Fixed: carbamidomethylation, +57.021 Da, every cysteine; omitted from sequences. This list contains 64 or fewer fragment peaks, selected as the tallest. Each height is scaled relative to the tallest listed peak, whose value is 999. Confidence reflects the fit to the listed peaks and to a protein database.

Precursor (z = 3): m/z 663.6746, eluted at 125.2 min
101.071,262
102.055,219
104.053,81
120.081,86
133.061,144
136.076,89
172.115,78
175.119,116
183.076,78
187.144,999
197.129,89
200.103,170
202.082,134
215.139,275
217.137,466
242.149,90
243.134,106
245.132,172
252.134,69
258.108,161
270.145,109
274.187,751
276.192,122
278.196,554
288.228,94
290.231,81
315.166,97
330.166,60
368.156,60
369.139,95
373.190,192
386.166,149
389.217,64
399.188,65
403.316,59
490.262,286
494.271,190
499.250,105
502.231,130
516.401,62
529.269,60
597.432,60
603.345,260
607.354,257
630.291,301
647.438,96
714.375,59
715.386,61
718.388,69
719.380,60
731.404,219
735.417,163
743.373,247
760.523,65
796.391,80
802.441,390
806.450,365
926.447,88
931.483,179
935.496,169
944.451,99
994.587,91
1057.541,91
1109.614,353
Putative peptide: MIQEQISNLEAQITDVR isolated at M+1
Estimated probability: 90%
Competing matches: none in contention
Modifications: none | Intensity explained: 46% | Cleavages seen: 14 of 16 | Organism: Homo sapiens
Fragment ions: 274.187 = y2; 217.137 = a2; 802.441 = y7; 630.291 = b5; 490.262 = y4; 101.071 = imm. Q; 603.345 = y5; 743.373 = b6; 731.404 = y6; 102.055 = imm. E; 373.190 = b3; 931.483 = y8; 245.132 = b2; 386.166 = internal QEQ; 502.231 = b4; 175.119 = y1; 499.250 = internal IQEQ; 944.451 = b8; 315.166 = internal ISN; 1057.541 = b9; 926.447 = b8-H2O; 104.053 = imm. M; 389.217 = y3; 330.166 = internal ITD; 368.156 = internal QEQ-H2O; 714.375 = y6-NH3

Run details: Organism: Homo sapiens. These are HCD spectra.